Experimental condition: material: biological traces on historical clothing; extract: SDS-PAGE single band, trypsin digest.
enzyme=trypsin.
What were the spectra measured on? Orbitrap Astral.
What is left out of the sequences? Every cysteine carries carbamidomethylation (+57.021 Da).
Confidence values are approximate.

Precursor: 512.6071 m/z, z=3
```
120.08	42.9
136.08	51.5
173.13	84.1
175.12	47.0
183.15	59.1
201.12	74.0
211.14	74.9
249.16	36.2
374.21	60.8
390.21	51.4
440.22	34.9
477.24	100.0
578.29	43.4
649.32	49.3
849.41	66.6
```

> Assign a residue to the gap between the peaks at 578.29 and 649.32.
Taking the difference yields 71.03, in agreement with alanine (A), residue mass 71.04.

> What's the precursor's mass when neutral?
(m/z − 1.00728) × 3 = 1534.799 Da.

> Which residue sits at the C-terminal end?
Residue: arginine (R).

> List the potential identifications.
VTPLYIAEATSTGGR (99%)

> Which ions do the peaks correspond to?
477.24 (y5); 173.13 (a2); 211.14 (internal PL); 201.12 (b2); 849.41 (y9); 374.21 (internal PLY); 183.15 (internal PL-CO); 136.08 (immonium Y); 390.21 (y4); 649.32 (y7); 175.12 (y1); 578.29 (y6)

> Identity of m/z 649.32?
mz=649.32; ion=y7; description=the last 7 residues (ATSTGGR), charge 1+

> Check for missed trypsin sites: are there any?
Zero.